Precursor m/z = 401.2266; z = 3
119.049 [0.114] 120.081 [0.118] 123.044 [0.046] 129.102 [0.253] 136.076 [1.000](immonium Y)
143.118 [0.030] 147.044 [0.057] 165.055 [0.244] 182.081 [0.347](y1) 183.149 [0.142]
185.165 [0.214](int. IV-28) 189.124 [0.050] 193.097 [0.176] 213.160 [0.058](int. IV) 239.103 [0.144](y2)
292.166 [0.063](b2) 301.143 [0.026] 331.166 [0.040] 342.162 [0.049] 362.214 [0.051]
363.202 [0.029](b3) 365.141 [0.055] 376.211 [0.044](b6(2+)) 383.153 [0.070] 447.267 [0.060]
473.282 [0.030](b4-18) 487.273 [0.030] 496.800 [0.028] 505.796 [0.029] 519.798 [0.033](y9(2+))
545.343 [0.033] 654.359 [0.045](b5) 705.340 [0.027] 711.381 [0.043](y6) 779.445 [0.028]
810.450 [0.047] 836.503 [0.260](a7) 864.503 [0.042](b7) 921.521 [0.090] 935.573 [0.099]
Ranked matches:
  YKAKYPIVGY (prob. 99%)
Modifications: none
Theoretical neutral mass: 1200.6543 Da
Precursor error: +3.1 ppm
Bonds covered: 9 of 9
Protein: Neudesin (NENF, Q9UMX5)
Position in protein: 133-142
Protein's organism: Homo sapiens
Precursor neutral mass: 1200.658 Da

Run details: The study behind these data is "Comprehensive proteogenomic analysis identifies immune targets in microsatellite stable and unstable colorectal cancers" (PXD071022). The sample was obtained from Homo sapiens. Sample conditions: material: primary tumor tissue (colon); clinical group: colorectal adenocarcinoma; extract: HLA class I peptides (W6/32 immunoprecipitation). A protease was not used on the sample before the peptides were measured. The spectra were recorded on Orbitrap Ascend.